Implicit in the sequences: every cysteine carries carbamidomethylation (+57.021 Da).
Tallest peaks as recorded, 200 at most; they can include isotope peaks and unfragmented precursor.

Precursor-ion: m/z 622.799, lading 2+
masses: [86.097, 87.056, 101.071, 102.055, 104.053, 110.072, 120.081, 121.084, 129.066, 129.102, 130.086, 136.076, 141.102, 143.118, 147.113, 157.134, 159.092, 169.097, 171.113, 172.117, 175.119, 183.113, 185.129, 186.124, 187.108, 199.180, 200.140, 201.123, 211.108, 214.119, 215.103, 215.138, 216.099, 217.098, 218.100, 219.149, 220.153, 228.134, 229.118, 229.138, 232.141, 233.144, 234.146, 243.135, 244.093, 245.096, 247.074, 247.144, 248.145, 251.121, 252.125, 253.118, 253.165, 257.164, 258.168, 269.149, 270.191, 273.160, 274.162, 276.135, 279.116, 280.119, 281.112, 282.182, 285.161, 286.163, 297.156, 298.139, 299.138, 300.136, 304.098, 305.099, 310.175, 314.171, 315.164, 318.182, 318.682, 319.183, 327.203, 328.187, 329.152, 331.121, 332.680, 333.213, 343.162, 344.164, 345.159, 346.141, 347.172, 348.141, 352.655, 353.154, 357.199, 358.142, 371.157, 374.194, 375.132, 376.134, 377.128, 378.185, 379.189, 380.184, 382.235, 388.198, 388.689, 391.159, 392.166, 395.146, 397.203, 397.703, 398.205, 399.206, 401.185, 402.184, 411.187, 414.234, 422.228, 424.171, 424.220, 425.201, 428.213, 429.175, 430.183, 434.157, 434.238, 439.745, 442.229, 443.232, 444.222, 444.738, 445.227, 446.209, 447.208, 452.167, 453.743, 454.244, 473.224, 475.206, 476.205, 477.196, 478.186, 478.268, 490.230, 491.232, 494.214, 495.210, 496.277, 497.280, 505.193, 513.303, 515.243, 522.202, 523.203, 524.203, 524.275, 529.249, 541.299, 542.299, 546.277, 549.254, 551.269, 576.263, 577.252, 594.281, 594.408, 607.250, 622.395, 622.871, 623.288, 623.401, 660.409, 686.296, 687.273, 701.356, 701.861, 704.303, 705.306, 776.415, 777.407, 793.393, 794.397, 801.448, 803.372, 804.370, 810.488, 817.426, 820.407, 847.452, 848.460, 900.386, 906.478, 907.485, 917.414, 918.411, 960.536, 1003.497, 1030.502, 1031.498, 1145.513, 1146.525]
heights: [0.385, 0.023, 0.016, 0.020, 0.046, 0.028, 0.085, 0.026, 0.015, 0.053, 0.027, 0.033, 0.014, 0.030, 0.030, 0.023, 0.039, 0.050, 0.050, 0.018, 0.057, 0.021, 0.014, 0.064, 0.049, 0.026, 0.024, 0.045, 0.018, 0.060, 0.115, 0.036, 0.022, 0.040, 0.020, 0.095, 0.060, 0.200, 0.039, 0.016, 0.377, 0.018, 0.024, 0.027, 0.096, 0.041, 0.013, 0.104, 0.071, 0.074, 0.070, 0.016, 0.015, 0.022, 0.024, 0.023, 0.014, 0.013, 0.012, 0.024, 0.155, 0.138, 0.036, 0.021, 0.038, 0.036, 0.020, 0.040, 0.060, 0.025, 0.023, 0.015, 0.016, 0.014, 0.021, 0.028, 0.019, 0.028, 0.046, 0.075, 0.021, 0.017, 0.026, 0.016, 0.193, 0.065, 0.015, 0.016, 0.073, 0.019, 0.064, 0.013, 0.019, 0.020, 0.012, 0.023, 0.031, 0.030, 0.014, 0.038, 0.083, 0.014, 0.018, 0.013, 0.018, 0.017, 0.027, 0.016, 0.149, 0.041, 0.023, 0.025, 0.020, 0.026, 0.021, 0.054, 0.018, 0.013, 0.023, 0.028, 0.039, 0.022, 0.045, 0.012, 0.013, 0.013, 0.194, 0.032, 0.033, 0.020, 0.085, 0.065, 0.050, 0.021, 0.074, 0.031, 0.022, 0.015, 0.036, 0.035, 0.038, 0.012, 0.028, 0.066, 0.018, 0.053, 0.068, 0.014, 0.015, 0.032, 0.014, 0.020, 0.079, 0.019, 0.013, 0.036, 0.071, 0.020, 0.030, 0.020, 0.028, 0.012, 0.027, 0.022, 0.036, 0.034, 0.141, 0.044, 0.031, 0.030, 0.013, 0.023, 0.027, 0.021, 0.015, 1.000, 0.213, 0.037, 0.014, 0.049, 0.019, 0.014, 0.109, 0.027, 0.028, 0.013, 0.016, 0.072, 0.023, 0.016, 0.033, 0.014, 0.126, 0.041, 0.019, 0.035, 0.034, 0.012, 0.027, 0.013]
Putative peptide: VDLNVPMEDGR (0.99)
PTMs: none | Monoisotopic mass: 1243.5867 Da | Share of listed intensity explained: 45% | Cleavages seen: 8 of 10 | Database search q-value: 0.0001 | Order not fixed by the main ion series: V1-D2, E8-D9
Ion assignments:
175.119 y1
232.141 y2
476.205 y4
607.250 y5
704.303 y6
352.655 y6++
803.372 y7
917.414 y8
1030.502 y9
215.103 b2
328.187 b3
442.229 b4
541.299 b5
686.296 y6-H2O
687.273 y6-NH3
900.386 y8-NH3
310.175 b3-H2O
424.220 b4-H2O
425.201 b4-NH3
524.275 b5-NH3
187.108 a2
414.234 a4
513.303 a5
186.124 internal NV-CO
200.140 internal LN-CO
201.123 internal DL-CO
214.119 internal NV
228.134 internal LN
229.118 internal DL
327.203 internal LNV
343.162 internal DLN
358.142 internal PME
86.097 immonium L/I
87.056 immonium N
102.055 immonium E
104.053 immonium M
229.138 internal LN isotope
233.144 y2 isotope
344.164 internal DLN isotope
353.154 y6++ isotope
443.232 b4 isotope
542.299 b5 isotope
705.306 y6 isotope
804.370 y7 isotope
918.411 y8 isotope
1031.498 y9 isotope

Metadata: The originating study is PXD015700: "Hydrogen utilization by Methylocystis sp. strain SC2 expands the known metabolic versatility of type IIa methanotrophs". Species: Methylocystis hydrogenophila. Digestion of the proteins employed trypsin. Instrument for these spectra: Q Exactive.